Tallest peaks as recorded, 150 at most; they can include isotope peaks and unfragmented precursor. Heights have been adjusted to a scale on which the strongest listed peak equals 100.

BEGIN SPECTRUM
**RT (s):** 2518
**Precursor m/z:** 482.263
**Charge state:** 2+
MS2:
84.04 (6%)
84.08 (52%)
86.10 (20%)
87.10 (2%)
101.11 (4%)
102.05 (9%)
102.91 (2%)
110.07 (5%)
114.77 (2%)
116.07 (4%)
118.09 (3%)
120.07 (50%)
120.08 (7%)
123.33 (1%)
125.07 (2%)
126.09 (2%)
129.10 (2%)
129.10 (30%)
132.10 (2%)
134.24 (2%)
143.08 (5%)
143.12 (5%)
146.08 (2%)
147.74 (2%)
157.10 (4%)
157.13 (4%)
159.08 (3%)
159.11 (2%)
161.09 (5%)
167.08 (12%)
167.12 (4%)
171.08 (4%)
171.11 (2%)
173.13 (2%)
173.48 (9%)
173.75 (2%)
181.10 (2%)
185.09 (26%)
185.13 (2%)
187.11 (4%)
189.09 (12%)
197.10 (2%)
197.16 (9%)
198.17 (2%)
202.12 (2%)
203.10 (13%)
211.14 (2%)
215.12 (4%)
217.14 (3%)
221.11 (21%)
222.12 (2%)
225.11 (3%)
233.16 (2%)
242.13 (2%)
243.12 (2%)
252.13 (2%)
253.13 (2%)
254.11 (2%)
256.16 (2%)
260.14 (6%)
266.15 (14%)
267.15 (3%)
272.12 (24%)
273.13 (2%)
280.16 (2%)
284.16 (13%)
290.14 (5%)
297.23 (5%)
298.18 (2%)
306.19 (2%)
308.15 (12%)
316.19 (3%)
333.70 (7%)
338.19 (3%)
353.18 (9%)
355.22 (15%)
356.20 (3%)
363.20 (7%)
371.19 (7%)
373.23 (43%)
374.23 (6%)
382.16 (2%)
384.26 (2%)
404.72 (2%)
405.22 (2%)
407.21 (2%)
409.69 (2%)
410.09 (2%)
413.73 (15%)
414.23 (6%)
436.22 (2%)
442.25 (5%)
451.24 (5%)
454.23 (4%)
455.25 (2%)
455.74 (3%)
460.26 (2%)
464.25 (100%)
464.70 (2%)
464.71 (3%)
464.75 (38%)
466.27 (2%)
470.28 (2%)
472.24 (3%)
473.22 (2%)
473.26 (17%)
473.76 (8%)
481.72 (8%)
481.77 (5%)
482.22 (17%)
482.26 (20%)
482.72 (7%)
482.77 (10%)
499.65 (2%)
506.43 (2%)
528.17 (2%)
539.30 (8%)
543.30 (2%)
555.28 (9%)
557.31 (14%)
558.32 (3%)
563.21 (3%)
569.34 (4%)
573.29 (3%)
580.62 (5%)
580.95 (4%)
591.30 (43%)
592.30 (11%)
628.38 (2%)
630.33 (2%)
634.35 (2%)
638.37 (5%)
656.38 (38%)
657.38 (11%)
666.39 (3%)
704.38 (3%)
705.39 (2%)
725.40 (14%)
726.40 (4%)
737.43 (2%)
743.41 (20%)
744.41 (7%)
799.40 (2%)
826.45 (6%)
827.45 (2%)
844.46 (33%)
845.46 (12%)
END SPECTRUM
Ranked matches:
#1 KMLPSVSTT (almost certain, 99%)
Modifications: none
Molecular formula: C41H74N10O14S
Matched intensity: 61%
Bond coverage: 7 of 8
Source protein: Zinc finger MYM-type protein 1 (ZMYM1, Q5SVZ6)
Position in protein: 75-83
Species: Homo sapiens
Observed mass: 962.511 Da
Order not shown by the fragments: K1-M2
Explained peaks: {"84.08": "Imm-K-NH3", "86.10": "Imm-L/I", "87.10": "Imm-L/I iso1", "101.11": "a1", "102.05": "y1-H2O", "120.07": "y1", "157.10": "internal PS-CO", "159.11": "internal SV-CO", "161.09": "internal ST-CO", "167.08": "internal PS-H2O", "171.08": "internal ST-H2O", "185.09": "internal PS", "187.11": "internal SV", "189.09": "internal ST", "203.10": "y2-H2O", "211.14": "internal LP", "221.11": "y2", "222.12": "y2 iso1", "242.13": "b2-H2O", "243.12": "b2-NH3", "260.14": "b2", "266.15": "internal PSV-H2O", "267.15": "internal PSV-H2O iso1", "280.16": "internal LPS-H2O", "284.16": "internal PSV", "290.14": "y3-H2O", "298.18": "internal LPS", "308.15": "y3", "355.22": "b3-H2O", "356.20": "b3-NH3", "363.20": "b7-H2O++", "371.19": "internal PSVS", "373.23": "b3", "374.23": "b3 iso1", "407.21": "y4", "413.73": "b8-H2O++", "414.23": "b8-H2O++ iso1", "470.28": "b4", "472.24": "internal PSVST", "473.26": "precursor-H2O++", "473.76": "precursor-H2O++ iso1", "482.26": "precursor++", "482.77": "precursor++ iso1", "539.30": "b5-H2O", "557.31": "b5", "558.32": "b5 iso1", "573.29": "y6-H2O", "591.30": "y6", "592.30": "y6 iso1", "628.38": "a6", "638.37": "b6-H2O", "656.38": "b6", "657.38": "b6 iso1", "704.38": "y7", "705.39": "y7 iso1", "725.40": "b7-H2O", "726.40": "b7-H2O iso1", "743.41": "b7", "744.41": "b7 iso1", "826.45": "b8-H2O", "827.45": "b8-H2O iso1", "844.46": "b8", "845.46": "b8 iso1"}

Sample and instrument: Sample source (organism): Homo sapiens. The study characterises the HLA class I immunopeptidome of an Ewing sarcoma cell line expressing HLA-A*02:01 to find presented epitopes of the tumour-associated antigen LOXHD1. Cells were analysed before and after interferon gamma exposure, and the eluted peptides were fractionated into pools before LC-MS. Experimental condition: run type: fraction series; strain: SK-N-MC expressing HLA-A*02:01; material: cells; health: Ewing sarcoma; treatment: interferon gamma; dose: 100 IU/mL; time: 24 h; extract: HLA class I peptides (bb7.2 immunoprecipitation); fraction: 3. The peptides were not produced by a protease digestion step. Data were collected with HCD fragmentation on Orbitrap Fusion.